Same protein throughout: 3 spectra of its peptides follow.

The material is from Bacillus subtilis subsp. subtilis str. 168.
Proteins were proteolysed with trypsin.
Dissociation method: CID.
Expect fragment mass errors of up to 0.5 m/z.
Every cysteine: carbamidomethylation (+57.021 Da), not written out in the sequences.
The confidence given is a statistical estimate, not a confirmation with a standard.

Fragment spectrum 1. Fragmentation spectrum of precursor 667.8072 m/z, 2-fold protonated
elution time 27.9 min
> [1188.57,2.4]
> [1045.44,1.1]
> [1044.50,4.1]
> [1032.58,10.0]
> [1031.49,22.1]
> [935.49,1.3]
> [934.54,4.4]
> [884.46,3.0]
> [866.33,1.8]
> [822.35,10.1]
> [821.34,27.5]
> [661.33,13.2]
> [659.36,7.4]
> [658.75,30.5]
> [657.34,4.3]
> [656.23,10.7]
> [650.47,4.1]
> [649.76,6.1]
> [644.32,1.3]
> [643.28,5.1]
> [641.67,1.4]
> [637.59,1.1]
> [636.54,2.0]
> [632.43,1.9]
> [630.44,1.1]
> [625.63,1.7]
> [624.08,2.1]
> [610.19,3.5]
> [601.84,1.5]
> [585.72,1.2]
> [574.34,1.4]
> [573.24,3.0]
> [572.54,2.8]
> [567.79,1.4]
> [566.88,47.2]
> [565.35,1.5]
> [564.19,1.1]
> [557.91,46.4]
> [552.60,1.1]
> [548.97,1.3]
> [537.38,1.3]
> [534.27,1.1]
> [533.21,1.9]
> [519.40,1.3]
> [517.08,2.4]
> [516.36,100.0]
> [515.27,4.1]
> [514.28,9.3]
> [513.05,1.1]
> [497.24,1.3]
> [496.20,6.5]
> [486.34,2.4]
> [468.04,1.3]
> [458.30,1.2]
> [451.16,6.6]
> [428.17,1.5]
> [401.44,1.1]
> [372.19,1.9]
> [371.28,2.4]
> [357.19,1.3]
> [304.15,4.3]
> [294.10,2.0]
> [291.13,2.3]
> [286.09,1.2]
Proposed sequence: SDTPLCPLCGSK
Confidence in the match: 0.99
Also possible: none in contention
Fragment annotation:
291.13 y3+
304.15 b3+
451.16 y4+
486.34 a5+
496.20 b5-H2O+
497.24 b5-H2O+ isotope
514.28 b5+
515.27 b5+ isotope
516.36 y9++
557.91 y10-H2O++
566.88 y10++
643.28 y6-H2O+
656.23 b6-H2O+
657.34 b6-H2O+ isotope
658.75 p-H2O++
661.33 y6+
821.34 y7+
822.35 y7+ isotope
884.46 b8+
934.54 y8+
935.49 y8+ isotope
1031.49 y9+
1032.58 y9+ isotope
1044.50 b9+
1045.44 b9+ isotope
1188.57 b11+

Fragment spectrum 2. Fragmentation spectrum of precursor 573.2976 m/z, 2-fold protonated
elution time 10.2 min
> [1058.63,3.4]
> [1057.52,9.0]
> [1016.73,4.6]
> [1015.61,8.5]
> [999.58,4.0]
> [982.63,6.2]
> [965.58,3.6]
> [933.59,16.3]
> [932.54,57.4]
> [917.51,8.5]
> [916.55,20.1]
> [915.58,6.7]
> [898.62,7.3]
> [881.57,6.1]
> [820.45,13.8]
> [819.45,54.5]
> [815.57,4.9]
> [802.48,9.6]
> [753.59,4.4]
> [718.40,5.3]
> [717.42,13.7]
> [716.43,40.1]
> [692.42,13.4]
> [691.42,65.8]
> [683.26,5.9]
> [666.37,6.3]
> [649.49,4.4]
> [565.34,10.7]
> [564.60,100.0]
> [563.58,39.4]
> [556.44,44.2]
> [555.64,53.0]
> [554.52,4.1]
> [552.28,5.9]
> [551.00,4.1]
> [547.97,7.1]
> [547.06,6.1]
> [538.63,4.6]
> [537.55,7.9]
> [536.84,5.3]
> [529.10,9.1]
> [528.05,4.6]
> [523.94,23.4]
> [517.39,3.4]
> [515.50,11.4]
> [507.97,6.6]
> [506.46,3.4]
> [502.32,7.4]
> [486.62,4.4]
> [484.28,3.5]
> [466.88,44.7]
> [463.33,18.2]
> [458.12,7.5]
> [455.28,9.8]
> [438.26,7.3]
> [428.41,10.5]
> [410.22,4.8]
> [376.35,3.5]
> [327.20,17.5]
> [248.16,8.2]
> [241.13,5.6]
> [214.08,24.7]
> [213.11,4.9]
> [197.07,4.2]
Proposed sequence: VNLQNNSQTK
Confidence in the match: 0.99
Also possible: none in contention
Fragment annotation:
197.07 b2-NH3+
214.08 b2+
248.16 y2+
327.20 b3+
376.35 y3+
410.22 y7++
438.26 b4-NH3+
455.28 b4+
463.33 y4+
466.88 y8++
523.94 y9++
552.28 b5-NH3+
564.60 p-H2O++
666.37 b6-NH3+
683.26 b6+
691.42 y6+
692.42 y6+ isotope
802.48 y7-NH3+
819.45 y7+
820.45 y7+ isotope
898.62 b8+
915.58 y8-NH3+
932.54 y8+
933.59 y8+ isotope
999.58 b9+

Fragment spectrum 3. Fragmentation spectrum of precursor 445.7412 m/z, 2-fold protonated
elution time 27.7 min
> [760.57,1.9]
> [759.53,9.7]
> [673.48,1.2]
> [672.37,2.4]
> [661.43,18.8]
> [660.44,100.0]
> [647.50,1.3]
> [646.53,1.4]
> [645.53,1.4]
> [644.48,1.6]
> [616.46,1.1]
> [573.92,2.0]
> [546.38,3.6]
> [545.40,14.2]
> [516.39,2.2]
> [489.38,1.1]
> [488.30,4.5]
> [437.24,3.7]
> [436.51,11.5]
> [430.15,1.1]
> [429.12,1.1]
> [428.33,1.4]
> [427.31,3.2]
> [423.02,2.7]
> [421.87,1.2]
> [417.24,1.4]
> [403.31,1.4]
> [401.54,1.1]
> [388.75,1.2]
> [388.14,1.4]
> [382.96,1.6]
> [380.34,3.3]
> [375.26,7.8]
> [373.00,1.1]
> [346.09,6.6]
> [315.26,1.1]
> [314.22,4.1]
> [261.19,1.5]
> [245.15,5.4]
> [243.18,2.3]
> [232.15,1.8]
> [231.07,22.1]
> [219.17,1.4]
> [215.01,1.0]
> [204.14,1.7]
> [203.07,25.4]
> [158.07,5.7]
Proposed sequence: MVDGIRSL
Confidence in the match: 0.99
Also possible: none in contention
Fragment annotation:
203.07 a2+
231.07 b2+
346.09 b3+
375.26 y3+
436.51 p-H2O++
516.39 b5+
545.40 y5+
546.38 y5+ isotope
660.44 y6+
661.43 y6+ isotope
672.37 b6+
673.48 b6+ isotope
759.53 y7+ or b7+

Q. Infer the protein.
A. Uncharacterized protein YdjO (ydjO, O34759).

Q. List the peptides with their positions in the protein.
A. SDTPLCPLCGSK (38-49), MVDGIRSL (50-57), VNLQNNSQTK (58-67).

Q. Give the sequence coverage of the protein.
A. Coverage: 30 of 69 residues, 43%.